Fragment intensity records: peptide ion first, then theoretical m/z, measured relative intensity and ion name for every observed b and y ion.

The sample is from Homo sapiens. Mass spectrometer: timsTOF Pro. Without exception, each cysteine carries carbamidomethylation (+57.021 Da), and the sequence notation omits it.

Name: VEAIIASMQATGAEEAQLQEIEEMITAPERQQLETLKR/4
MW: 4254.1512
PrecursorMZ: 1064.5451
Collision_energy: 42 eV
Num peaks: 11
300.155 100 b3
413.239 40 b4
526.324 53 b5
597.361 61 b6
684.393 42 b7
815.433 38 b8
841.981 79 y14^2
1115.577 81 b11
1157.607 58 y19^2
1278.178 50 y21^2
1572.757 74 b16

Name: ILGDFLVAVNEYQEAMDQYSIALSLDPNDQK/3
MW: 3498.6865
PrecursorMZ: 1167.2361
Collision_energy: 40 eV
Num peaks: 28
275.171 32 y2
390.198 49 y3
546.292 29 b5
601.294 82 y5
607.325 43 y11^2
659.376 52 b6
716.321 100 y6
732.372 82 y13^2
758.445 64 b7
796.402 19 y14^2
829.405 63 y7
829.482 33 b8
853.915 69 y15^2
916.437 44 y8
919.435 74 y16^2
928.550 35 b9
1019.475 44 y18^2
1029.521 24 y9
1042.593 21 b10
1083.505 61 y19^2
1100.558 48 y10
1165.036 43 y20^2
1171.636 5 b11
1213.642 37 y11
1229.558 55 y21^2
1334.699 7 b12
1336.113 52 y23^2
1463.738 30 y13

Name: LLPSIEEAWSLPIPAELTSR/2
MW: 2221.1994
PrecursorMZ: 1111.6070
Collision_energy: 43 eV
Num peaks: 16
363.199 63 y3
476.283 37 y4
524.344 79 b5
605.325 42 y5
653.387 18 b6
676.362 38 y6
773.415 71 y7
782.429 49 b7
853.467 58 b8
983.552 76 y9
1039.546 35 b9
1096.636 78 y10
1126.578 44 b10
1183.668 100 y11
1239.662 65 b11
1369.747 52 y12

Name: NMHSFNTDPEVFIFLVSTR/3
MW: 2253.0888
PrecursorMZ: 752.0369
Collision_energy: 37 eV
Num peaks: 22
363.199 30 y3
383.150 23 b3
462.267 39 y4
470.182 46 b4
522.714 44 b9^2
541.324 50 y9^2
575.351 36 y5
587.235 31 b10^2
617.250 24 b5
636.769 25 b11^2
654.372 22 y11^2
710.304 24 b12^2
722.420 62 y6
731.293 24 b6
832.341 12 b7
835.504 15 y7
947.368 100 b8
982.572 50 y8
1081.641 22 y9
1173.463 11 b10
1272.531 16 b11
1419.600 4 b12

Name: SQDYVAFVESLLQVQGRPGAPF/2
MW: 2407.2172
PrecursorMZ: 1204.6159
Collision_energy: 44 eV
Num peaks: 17
331.125 94 b3
488.250 88 y5
593.257 61 b5
644.352 63 y6
664.294 58 b6
701.373 41 y7
811.362 77 b7
829.432 63 y8
910.430 63 b8
928.500 100 y9
1056.558 70 y10
1169.643 25 y11
1352.673 77 b12
1369.759 25 y13
1498.801 75 y14
1579.800 22 b14
1597.870 47 y15

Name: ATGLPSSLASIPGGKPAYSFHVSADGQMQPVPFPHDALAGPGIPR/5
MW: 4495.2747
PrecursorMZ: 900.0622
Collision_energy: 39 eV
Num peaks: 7
527.282 73 b6
552.301 42 y11^2
596.352 37 y6
600.828 100 y12^2
722.888 73 y14^2
820.949 48 y16^2
884.978 53 y17^2